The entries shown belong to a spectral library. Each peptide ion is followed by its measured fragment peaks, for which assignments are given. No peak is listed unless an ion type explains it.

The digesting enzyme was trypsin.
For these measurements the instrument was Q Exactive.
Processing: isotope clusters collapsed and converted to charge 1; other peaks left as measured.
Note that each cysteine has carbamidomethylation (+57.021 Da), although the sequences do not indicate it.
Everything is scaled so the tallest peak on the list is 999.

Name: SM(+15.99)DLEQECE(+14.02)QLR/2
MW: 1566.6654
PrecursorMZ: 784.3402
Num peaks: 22
171.076 153 b2-CH4SO
175.119 291 y1
201.123 106 internal DL-CO
229.119 71 internal DL
235.075 398 b2
263.070 60 internal M(+15.99)D
286.104 122 b3-CH4SO
288.203 118 y2
332.091 87 b3-H2O
350.101 913 b3
416.262 125 y3
435.191 172 a4
463.185 122 b4
559.320 147 y4
719.350 357 y5
848.393 444 y6
959.425 116 y7-NH3
976.450 775 y7
1087.490 65 y8-H2O
1105.493 999 y8
1218.580 281 y9
1333.607 689 y10
P(correct): 90%

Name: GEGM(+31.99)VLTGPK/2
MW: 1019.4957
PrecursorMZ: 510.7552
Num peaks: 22
72.081 167 V immonium
74.061 124 T immonium
84.045 165 E-H2O immonium
84.081 148 K-NH3 immonium
86.097 999 L/I immonium
102.055 156 E immonium
129.102 142 y1-H2O
130.086 64 y1-NH3
147.113 112 y1
159.076 788 a2
187.071 447 b2
221.059 168 internal GM(+31.99)
226.155 95 y2-H2O
244.092 118 b3
244.165 373 y2
301.187 337 y3
320.128 66 internal GM(+31.99)V
402.234 362 y4
515.319 349 y5
614.387 373 y6
777.415 122 y7
834.439 844 y8
P(correct): 90%